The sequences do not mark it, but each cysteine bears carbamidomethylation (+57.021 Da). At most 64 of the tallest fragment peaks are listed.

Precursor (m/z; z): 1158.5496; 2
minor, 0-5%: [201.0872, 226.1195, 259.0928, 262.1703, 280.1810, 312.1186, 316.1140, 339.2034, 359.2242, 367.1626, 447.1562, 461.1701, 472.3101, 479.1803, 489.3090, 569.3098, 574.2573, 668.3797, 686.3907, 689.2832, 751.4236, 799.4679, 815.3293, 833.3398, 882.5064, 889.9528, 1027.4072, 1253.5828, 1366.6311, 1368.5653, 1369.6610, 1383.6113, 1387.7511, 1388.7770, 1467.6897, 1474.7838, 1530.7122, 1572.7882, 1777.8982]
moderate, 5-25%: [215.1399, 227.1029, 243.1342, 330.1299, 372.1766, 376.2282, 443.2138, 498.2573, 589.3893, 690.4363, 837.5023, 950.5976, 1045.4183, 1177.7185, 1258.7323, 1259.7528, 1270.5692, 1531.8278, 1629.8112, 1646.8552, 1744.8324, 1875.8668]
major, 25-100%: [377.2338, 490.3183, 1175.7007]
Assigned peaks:
b2 +IE 243.1342
b3 +E 372.1766
b4 +A 443.2138
b5 +M 574.2573
b6 +D 689.2832
b8 +GS 833.3398
b8-H2O 815.3293
b10-H2O 1045.4183
b13-H2O 1383.6113
a2 215.1399
Proposed peptide: IEEAMDGSETPQLFT[Phospho]VLPEK at M+2
Confidence: 0.40
Other possibilities: IEEAMDGSET[Phospho]PQLFTVLPEK at M+2 0.25; none of these 0.35
The site of the modification is ambiguous.
Observed mass: 2315.085 Da (M+2 peak)

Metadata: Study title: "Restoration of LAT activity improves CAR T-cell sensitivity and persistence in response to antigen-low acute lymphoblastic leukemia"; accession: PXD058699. Species: Homo sapiens. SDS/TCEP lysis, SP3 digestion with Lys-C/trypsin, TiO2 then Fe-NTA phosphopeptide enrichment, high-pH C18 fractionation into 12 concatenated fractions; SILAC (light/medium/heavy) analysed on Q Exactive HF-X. The proteins underwent trypsin digestion. Run on Q Exactive HF-X. The software merged each recognised isotope cluster into one peak at charge 1.